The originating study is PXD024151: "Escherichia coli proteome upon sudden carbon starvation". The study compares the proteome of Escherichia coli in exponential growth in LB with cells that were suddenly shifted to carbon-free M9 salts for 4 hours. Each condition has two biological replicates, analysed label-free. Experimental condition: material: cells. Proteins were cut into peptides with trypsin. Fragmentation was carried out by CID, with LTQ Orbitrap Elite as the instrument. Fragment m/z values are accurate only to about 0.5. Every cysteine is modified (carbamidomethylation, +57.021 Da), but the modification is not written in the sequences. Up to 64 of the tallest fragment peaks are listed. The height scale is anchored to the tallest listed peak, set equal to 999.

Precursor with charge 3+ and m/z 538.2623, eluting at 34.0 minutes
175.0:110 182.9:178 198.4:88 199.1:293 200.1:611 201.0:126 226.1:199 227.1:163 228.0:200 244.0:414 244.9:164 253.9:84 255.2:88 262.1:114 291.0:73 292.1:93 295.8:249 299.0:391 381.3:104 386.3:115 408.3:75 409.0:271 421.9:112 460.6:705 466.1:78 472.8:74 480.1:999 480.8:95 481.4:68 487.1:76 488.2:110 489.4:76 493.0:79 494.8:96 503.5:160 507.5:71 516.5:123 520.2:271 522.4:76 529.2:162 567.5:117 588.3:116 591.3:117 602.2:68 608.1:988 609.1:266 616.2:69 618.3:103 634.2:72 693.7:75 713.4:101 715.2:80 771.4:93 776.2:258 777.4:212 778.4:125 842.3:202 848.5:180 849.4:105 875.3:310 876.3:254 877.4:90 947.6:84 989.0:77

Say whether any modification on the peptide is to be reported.
Yep: oxidation on M11.

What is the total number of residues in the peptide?
13 residues.

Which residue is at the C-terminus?
That is arginine (R).

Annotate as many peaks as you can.
175.0  y1
262.1  y2
409.0  y3
480.1  y4
608.1  y5
386.3  y6 2+
507.5  y8 2+
693.7  y11 2+
842.3  b7
421.9  b7 2+
567.5  b9 2+
244.0  y2-H2O
609.1  y5 isotope

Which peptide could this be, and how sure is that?
#1 LLKDENEYQAM(+15.99)SR: 99%

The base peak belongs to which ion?
The identity of the m/z 480.1 peak is y4: the last 4 residues (AMSR), charge 1+.

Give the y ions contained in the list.
y1, y2, y3, y4, y5, y6, y8 and y11.

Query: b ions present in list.
b7 and b9.

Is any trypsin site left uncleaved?
Yes, 1; the enzyme did not cut after K3.